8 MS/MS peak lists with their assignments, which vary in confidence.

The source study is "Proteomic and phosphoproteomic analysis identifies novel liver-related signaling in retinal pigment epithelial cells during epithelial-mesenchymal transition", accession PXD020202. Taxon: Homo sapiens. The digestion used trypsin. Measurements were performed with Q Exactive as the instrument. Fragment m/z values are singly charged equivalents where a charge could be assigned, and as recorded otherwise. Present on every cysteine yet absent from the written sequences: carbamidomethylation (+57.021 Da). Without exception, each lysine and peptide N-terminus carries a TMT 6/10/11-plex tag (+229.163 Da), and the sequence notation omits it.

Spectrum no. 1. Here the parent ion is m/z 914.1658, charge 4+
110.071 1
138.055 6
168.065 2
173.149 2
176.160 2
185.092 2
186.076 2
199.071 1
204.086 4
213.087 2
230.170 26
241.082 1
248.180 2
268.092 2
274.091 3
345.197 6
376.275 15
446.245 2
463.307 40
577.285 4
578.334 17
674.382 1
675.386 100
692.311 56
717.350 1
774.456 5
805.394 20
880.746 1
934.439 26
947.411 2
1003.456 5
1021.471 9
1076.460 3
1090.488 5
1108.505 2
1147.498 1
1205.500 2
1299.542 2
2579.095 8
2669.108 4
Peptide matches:
1. DTMDLESSSS[Phospho]EEEKEDDDDALVPDSK, probability 0.50
2. DTMDLESSS[Phospho]SEEEKEDDDDALVPDSK, probability 0.40
The fragments leave the site open.
Source protein: Transport and Golgi organization protein 1 homolog (MIA3, Q5JRA6) | Taxon: Homo sapiens | Neutral mass: 3652.634 Da
Peaks accounted for (best match): 185.09 [int PD-CO] | 213.09 [int PD] | 230.17 [whole tag] | 345.20 [b1] | 376.28 [y1] | 446.25 [b2] | 463.31 [y2] | 577.29 [b3] | 578.33 [y3] | 675.39 [y4] | 692.31 [b4] | 774.46 [y5] | 805.39 [b5] | 934.44 [b6] | 1003.46 [b7-H2O] | 1021.47 [b7] | 1090.49 [b8-H2O] | 1108.51 [b8] | 1299.54 [b19-H3PO4(2+)] | 2669.11 [b20-H3PO4]

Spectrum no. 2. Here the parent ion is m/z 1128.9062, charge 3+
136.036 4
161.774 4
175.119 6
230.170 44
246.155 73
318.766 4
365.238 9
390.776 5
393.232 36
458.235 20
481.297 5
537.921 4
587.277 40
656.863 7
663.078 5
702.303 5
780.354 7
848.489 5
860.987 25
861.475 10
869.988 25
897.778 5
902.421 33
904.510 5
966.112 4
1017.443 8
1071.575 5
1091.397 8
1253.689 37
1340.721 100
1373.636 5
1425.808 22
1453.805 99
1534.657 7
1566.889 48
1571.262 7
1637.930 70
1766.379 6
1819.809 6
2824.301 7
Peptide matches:
1. YPNKYESIIATLCENLDSLDEPDAR, probability 0.99
PTMs: only the fixed ones | Precursor mass error: +0.2 ppm | Bond coverage: 15 of 24 | Source protein: AP-2 complex subunit beta (AP2B1, P63010) | Taxon: Homo sapiens | Neutral mass: 3383.697 Da
Peaks accounted for: 175.12 [y1] | 230.17 [whole tag] | 246.16 [y2] | 365.24 [a1] | 393.23 [b1] | 458.24 [y4] | 481.30 [b4(2+)] | 587.28 [y5] | 702.30 [y6] | 860.99 [b11-H2O(2+)] | 861.48 [b11-NH3(2+)] | 869.99 [b11(2+)] | 902.42 [y8] | 1017.44 [y9] | 1253.69 [b6] | 1340.72 [b7] | 1425.81 [a8] | 1453.81 [b8] | 1566.89 [b9] | 1637.93 [b10]

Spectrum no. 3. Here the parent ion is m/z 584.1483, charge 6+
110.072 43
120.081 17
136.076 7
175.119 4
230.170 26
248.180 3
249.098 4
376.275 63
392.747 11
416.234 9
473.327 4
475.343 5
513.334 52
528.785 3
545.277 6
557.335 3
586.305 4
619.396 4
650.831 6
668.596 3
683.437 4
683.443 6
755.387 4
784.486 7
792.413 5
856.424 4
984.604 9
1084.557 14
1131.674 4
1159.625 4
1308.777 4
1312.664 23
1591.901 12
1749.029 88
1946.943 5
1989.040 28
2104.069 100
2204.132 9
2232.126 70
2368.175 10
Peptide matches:
1. ADEARPNTIDFGKDDQHFTVTGLHK, probability 0.99
PTMs: only the fixed ones | Precursor mass error: -0.1 ppm | Bond coverage: 13 of 24 | Source protein: Receptor-type tyrosine-protein phosphatase F (PTPRF, P10586) | Taxon: Homo sapiens | Neutral mass: 3498.846 Da
Peaks accounted for: 110.07 [immonium H] | 120.08 [immonium F] | 230.17 [whole tag] | 376.28 [y1] | 392.75 [y5(2+)] | 416.23 [b2] | 513.33 [y2] | 545.28 [b3] | 557.34 [y8-H2O(2+)] | 683.44 [y4] | 755.39 [b5-NH3] | 784.49 [y5] | 984.60 [y7] | 1084.56 [b8] | 1131.67 [y8] | 1312.66 [b10] | 1989.04 [b14] | 2104.07 [b15] | 2204.13 [a16] | 2232.13 [b16]

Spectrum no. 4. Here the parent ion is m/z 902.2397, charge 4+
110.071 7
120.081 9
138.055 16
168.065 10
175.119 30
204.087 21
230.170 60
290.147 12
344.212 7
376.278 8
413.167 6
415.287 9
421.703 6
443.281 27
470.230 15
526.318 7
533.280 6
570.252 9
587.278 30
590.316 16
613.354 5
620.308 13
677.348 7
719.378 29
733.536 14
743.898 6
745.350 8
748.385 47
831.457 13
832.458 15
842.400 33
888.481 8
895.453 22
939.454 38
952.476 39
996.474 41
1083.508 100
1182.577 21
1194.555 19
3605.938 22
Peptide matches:
1. ESSSVLSCDISVDDKYIVTGSGDKK, probability 0.90
PTMs: only the fixed ones | Precursor mass error: -0.6 ppm | Bond coverage: 7 of 24 | Neutral mass: 3604.930 Da
Peaks accounted for: 230.17 [whole tag] | 376.28 [y1] | 533.28 [b3] | 620.31 [b4] | 719.38 [b5] | 733.54 [y2] | 832.46 [b6] | 1194.56 [b9] | 3605.94 [parent]

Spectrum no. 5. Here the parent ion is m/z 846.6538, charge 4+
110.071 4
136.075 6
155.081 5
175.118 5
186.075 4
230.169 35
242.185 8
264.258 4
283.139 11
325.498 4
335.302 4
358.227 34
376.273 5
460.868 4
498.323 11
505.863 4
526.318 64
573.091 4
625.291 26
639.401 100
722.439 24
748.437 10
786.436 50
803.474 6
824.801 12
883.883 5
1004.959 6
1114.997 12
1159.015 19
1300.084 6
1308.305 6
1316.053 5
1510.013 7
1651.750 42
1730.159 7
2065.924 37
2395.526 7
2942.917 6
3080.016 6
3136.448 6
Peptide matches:
1. QPAIM[Oxidation]PGQSYGLEDGSCSYKDFSESR, probability 0.90
PTMs: oxidation on M5 | Precursor mass error: +0.3 ppm | Bond coverage: 10 of 25 | Source protein: Heterogeneous nuclear ribonucleoprotein L (HNRNPL, P14866) | Taxon: Homo sapiens | Neutral mass: 3382.586 Da
Peaks accounted for: 136.08 [immonium Y] | 155.08 [int PG] | 175.12 [y1] | 230.17 [whole tag] | 283.14 [int PGQ] | 358.23 [b1] | 498.32 [a3] | 526.32 [b3] | 625.29 [y5] | 639.40 [b4] | 722.44 [b5-CH4SO] | 786.44 [b5] | 1004.96 [y15(2+)] | 1115.00 [y17(2+)] | 1651.75 [y12] | 2065.92 [y16]

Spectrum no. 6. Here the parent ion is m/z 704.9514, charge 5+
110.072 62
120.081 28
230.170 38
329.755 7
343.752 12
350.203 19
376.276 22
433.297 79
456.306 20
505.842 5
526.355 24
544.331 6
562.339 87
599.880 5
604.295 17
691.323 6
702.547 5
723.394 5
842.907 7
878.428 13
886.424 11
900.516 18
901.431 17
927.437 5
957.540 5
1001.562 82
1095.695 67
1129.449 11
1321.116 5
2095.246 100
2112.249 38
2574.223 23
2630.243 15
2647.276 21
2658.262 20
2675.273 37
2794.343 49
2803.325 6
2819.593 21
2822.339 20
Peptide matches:
1. VCDSCYDSIKDEDRTSLATFHEGK, probability 0.90
PTMs: only the fixed ones | Precursor mass error: -0.4 ppm | Bond coverage: 10 of 23 | Source protein: WD repeat and FYVE domain-containing protein 1 (WDFY1, Q8IWB7) | Taxon: Homo sapiens | Neutral mass: 3519.721 Da
Peaks accounted for: 110.07 [immonium H] | 120.08 [immonium F] | 230.17 [whole tag] | 350.20 [y4(2+)] | 376.28 [y1] | 433.30 [y2] | 544.33 [y3-H2O] | 562.34 [y3] | 604.30 [b3] | 691.32 [b4] | 901.43 [b11(2+)] | 1129.45 [b7] | 2574.22 [b18] | 2647.28 [a19] | 2658.26 [b19-NH3] | 2675.27 [b19] | 2794.34 [a20] | 2822.34 [b20]

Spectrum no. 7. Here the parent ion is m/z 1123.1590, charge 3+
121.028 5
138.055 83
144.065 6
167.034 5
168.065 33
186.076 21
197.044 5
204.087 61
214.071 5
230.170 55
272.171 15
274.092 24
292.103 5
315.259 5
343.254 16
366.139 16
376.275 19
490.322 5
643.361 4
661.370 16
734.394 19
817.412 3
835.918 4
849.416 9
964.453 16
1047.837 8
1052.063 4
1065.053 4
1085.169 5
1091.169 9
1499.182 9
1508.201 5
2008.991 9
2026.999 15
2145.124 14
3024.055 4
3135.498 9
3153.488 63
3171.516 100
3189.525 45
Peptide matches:
1. LFEDDDS[Phospho]NEKLFDEEEDSS[Phospho]EK, probability 0.45
2. LFEDDDS[Phospho]NEKLFDEEEDS[Phospho]SEK, probability 0.40
The fragments leave the site open.
Source protein: 17S U2 SnRNP complex component HTATSF1 (HTATSF1, O43719) | Taxon: Homo sapiens | Neutral mass: 3366.455 Da
Peaks accounted for (best match): 230.17 [whole tag] | 315.26 [a1] | 343.25 [b1] | 376.28 [y1] | 490.32 [b2] | 661.37 [y4-H3PO4] | 734.39 [b4] | 817.41 [b10-H3PO4(2+)] | 849.42 [b5] | 964.45 [b6] | 2008.99 [b13-H3PO4]

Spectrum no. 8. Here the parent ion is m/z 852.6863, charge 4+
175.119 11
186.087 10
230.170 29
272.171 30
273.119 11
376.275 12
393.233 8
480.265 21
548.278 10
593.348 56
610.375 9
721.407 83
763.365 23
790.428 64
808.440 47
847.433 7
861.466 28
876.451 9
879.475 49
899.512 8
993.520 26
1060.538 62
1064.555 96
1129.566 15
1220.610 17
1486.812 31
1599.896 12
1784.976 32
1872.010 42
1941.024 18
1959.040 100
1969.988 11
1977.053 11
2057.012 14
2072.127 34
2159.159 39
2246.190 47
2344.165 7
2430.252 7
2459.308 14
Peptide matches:
1. YSLQSANASSLSSGQLKS[Phospho]PSLSQSQASR, probability 0.98
PTMs: phosphorylation on S18 | Precursor mass error: +0.7 ppm | Bond coverage: 15 of 27 | Source protein: Activity-dependent neuroprotector homeobox protein (ADNP, Q9H2P0) | Taxon: Homo sapiens | Neutral mass: 3406.716 Da
Peaks accounted for: 175.12 [y1] | 186.09 [int AN] | 230.17 [whole tag] | 273.12 [int SAN] | 393.23 [b1] | 480.27 [b2] | 548.28 [y5] | 593.35 [b3] | 721.41 [b4] | 763.37 [y7] | 790.43 [b5-H2O] | 808.44 [b5] | 861.47 [b6-H2O] | 876.45 [y8] | 879.48 [b6] | 993.52 [b7] | 1060.54 [y10] | 1064.56 [b8] | 1129.57 [y11-H3PO4] | 1220.61 [b10-H2O] | 1486.81 [y12-H3PO4] | 1599.90 [y13-H3PO4] | 1784.98 [y15-H3PO4] | 1872.01 [y16-H3PO4] | 1959.04 [y17-H3PO4] | 1969.99 [y16] | 2057.01 [y17] | 2072.13 [y18-H3PO4] | 2159.16 [y19-H3PO4] | 2246.19 [y20-H3PO4] | 2344.17 [y20]